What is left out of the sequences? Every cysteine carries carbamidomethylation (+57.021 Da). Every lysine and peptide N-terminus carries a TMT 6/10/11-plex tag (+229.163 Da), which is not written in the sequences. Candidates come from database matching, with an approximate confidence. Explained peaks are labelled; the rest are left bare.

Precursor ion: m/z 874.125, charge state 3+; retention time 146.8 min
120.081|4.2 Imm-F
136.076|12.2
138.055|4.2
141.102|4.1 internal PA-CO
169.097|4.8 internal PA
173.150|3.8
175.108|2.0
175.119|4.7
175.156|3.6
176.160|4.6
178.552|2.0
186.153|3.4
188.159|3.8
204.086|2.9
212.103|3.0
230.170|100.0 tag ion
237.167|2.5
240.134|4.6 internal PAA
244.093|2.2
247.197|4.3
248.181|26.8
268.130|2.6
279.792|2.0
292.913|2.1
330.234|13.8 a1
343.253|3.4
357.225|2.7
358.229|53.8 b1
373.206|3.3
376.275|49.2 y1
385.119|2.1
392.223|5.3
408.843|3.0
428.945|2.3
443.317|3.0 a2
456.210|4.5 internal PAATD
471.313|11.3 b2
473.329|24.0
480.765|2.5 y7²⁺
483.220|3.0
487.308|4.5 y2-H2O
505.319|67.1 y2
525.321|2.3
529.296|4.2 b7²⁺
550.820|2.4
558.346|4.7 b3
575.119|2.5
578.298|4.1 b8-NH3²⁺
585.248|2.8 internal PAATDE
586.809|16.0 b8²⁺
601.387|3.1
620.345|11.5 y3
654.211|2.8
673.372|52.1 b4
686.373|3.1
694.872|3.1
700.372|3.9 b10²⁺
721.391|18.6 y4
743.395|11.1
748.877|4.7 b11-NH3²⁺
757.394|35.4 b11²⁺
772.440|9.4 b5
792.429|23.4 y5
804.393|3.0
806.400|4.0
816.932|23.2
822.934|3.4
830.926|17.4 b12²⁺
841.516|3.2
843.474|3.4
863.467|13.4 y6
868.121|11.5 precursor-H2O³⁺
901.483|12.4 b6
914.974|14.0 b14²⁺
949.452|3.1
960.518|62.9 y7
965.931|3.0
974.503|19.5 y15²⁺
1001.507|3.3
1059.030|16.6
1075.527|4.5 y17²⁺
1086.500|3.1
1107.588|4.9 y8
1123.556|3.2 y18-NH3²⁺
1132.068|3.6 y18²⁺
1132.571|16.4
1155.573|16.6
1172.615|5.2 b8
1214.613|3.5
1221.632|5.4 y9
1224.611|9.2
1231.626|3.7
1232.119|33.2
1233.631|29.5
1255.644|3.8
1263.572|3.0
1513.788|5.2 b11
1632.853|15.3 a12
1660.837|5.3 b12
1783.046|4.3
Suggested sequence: QISDVERDVQNFPAATDEK, probability 0.99
PTMs: only the fixed ones
Calculated mass: 2619.3546 Da
Intensity explained: 66%
Bonds covered: 17 of 18
Order not fixed by the main ion series: V9-Q10

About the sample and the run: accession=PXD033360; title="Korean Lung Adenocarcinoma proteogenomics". organism=Homo sapiens. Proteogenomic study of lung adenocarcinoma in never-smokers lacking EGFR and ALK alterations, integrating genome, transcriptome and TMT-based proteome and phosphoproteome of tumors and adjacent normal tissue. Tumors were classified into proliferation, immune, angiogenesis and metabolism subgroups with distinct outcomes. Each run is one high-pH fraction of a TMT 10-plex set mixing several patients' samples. The sample: material: lung tissue; clinical group: never-smoker lung adenocarcinoma without EGFR or ALK alteration; extract: tryptic peptides, high-pH reversed-phase fraction, global proteome; fraction: 21. Enzyme used for proteolysis: trypsin. Recorded with HCD fragmentation (instrument: Q Exactive).